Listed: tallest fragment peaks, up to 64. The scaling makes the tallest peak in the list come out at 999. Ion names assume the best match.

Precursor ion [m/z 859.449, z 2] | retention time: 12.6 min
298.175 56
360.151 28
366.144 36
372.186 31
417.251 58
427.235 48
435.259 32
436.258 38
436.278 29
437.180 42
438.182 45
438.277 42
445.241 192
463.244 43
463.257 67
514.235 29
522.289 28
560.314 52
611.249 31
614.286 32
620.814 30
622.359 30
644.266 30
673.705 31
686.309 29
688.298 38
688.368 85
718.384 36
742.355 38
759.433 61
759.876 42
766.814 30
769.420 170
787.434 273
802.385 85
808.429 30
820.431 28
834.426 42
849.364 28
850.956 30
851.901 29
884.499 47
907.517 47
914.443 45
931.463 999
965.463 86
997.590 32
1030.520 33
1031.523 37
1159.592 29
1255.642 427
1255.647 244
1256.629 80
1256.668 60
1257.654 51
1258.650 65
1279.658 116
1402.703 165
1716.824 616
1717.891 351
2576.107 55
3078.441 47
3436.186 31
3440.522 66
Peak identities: 834.426: y7 | 931.463: y8 | 1030.520: y9 | 1255.647: y11 | 1402.703: y12 | 463.257: b4 | 560.314: b5 | 688.368: b6 | 787.434: b7 | 884.499: b8 | 997.590: b9 | 1258.650: b11 | 914.443: y8-NH3 | 298.175: b3-H2O | 445.241: b4-H2O | 769.420: b7-H2O | 435.259: a4 | 1717.891: precursor | 1031.523: y9 M+1
ID: ITTFPQVPITC(+57.02)DAVR, 99%
Formula: C76H124N20O23S | Monoisotopic mass: 1716.8869 Da | Matched intensity: 51% | From protein: Transcription elongation factor A protein 2 (Tcea2, Q9QVN7) | Neutral mass: 1716.883 Da

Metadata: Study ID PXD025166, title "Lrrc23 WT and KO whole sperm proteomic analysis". This one is from Mus musculus. Sample conditions: material: sperm; genotype: wild type; extract: urea lysate, trypsin digest. Digest: trypsin. Spectrometer: timsTOF Pro.